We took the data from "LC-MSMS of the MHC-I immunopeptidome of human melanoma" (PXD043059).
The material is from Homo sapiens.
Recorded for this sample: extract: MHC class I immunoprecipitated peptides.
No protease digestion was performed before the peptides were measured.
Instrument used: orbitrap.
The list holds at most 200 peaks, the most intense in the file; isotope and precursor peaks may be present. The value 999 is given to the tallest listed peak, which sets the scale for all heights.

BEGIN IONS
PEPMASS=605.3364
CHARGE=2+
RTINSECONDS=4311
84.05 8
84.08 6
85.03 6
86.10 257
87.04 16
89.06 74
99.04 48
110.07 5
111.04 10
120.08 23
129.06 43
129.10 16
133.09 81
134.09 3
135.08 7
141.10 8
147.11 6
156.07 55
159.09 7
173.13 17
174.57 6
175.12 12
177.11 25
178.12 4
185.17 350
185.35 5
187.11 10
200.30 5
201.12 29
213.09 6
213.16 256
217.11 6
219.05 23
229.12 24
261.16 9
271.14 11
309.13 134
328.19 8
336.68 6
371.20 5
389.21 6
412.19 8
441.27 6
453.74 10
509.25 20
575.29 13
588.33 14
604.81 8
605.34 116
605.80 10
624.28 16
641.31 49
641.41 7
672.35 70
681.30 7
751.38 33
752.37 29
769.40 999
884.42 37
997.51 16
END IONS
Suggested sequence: IVIDPPWQNK - 0.99
Mods: none; Calculated monoisotopic mass: 1208.6554 Da; Precursor error: +2.4 ppm; Intensity explained: 74%; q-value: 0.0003; From protein: N(6)-adenine-specific methyltransferase METTL4 (METTL4, Q8N3J2); Order not fixed by the main ion series: I1-V2
Interpreted peaks: y6 = 769.40 | a2 = 185.17 | imm L/I = 86.10 | b2 = 213.16 | parent 2+ = 605.34 | y5 = 672.35 | y7 = 884.42 | y6-NH3 = 752.37 | internal ID-CO = 201.12 | internal ID = 229.12 | internal PPWQ = 509.25 | y8 = 997.51 | y1-H2O = 129.10 | y4 = 575.29 | y2 = 261.16 | internal VID = 328.19 | imm Q-NH3 = 84.05 | imm W = 159.09 | y5 2+ = 336.68 | imm K-NH3 = 84.08 | y3 = 389.21 | y1 = 147.11 | internal DP = 213.09 | b4 = 441.27 | y3-H2O = 371.20